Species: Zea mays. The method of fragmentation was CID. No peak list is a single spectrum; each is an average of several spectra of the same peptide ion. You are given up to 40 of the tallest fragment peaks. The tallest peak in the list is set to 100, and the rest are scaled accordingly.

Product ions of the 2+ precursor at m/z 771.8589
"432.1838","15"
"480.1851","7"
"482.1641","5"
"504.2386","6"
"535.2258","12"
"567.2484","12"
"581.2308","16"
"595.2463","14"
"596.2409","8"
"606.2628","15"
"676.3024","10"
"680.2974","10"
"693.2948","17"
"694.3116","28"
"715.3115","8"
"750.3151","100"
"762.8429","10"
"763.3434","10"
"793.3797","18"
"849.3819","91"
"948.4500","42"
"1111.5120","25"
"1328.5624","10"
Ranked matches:
- LTGC(cam)YVVGSAGSDEK (prob. 0.99)
Modifications: carbamidomethylation on C4 | Molecular formula: C64H103N17O25S | Theoretical neutral mass: 1541.7032 Da | Explained intensity: 93% | Residues the ladder does not order: G3-C4, G11-K15
Fragment ions: y8 = 750.3151 | y9 = 849.3819 | y10 = 948.4500 | b6 = 694.3116 | y11 = 1111.5120 | b7 = 793.3797 | y7 = 693.2948 | b4 = 432.1838 | y6 = 606.2628 | b5 = 595.2463 | a5 = 567.2484 | y5 = 535.2258 | precursor-18^2 13C = 763.3434 | y13 = 1328.5624 | precursor-18^2 = 762.8429 | b6-18 = 676.3024 | b5 13C = 596.2409 | y14^2 = 715.3115 | int GC(cam)YV = 480.1851 | int TGC(cam)Y = 482.1641